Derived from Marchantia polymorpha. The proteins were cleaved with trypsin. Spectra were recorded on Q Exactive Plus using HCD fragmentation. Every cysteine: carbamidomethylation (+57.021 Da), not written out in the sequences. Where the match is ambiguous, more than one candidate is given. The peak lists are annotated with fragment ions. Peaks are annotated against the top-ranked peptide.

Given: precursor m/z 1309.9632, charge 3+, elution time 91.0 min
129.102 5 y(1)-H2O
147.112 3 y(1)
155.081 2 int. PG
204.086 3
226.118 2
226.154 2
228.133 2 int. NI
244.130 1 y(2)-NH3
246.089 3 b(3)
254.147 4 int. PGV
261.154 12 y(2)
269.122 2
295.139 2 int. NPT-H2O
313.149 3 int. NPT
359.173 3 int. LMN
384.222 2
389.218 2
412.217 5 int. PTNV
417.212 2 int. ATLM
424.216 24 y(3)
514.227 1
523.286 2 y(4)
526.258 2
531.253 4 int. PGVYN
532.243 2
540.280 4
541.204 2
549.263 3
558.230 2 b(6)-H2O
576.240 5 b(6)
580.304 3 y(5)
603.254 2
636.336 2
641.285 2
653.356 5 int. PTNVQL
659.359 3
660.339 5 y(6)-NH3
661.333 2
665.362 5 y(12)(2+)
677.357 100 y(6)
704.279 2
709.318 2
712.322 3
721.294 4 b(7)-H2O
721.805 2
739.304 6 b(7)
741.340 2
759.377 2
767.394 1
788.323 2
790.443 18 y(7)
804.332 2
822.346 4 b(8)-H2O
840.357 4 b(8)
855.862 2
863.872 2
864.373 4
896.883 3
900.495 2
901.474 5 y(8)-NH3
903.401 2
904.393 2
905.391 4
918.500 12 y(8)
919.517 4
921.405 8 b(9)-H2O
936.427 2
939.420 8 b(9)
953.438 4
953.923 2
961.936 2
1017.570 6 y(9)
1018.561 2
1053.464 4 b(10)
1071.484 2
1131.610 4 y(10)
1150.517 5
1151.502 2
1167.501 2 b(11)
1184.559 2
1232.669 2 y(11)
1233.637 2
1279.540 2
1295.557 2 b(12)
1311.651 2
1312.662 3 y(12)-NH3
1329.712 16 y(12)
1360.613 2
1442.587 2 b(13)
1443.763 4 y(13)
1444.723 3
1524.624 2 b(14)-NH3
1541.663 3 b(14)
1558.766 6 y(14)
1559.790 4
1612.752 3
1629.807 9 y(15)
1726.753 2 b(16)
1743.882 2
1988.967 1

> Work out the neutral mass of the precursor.
3926.868 Da, calculated as (m/z − 1.00728) × 3.

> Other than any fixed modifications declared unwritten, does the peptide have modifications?
Yep: oxidation on M13.

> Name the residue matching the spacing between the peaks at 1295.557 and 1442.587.
That is a gap of 147.030, so it matches methionine (M) with oxidation (residue mass 147.035).

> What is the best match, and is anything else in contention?
MGGTTQYTVNNQM(+15.99)VNATLMNIADNPTNVQLPGVYNK
Posterior probability: 99%

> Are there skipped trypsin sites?
The peptide contains none.